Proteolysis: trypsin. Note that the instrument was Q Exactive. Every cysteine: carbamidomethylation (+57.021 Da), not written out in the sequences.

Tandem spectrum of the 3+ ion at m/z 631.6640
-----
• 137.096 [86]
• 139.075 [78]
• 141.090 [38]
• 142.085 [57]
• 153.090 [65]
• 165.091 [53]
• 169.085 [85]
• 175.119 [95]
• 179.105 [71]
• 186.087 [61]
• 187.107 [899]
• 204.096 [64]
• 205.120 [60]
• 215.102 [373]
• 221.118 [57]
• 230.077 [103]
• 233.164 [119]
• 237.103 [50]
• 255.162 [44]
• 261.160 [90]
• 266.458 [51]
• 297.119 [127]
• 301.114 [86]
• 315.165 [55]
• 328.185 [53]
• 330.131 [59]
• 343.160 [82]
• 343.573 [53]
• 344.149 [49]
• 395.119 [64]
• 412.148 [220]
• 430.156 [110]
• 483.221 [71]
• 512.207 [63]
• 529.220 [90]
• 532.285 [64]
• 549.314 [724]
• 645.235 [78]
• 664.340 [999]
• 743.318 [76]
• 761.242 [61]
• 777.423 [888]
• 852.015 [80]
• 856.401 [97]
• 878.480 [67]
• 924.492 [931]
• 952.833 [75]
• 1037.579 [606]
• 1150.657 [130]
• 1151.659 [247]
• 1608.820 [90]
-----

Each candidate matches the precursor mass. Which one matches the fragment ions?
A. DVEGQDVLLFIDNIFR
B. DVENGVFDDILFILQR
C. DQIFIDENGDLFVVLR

Answer: A
How many b and y ions does each candidate match? 12 for A, 3 for B and 1 for C.

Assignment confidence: 0.99
Identified fragments: y1 (175.119), internal GQ (186.087), a2 (187.107), b2 (215.102), internal DN (230.077), internal LF-CO (233.164), internal LF (261.160), internal GQD (301.114), internal DVL (328.185), internal QDV (343.160), b3 (344.149), internal EGQD (430.156), b5 (529.220), y4-NH3 (532.285), y4 (549.314), y5 (664.340), b7 (743.318), y6 (777.423), b8 (856.401), y7 (924.492), y8 (1037.579), y9 (1150.657)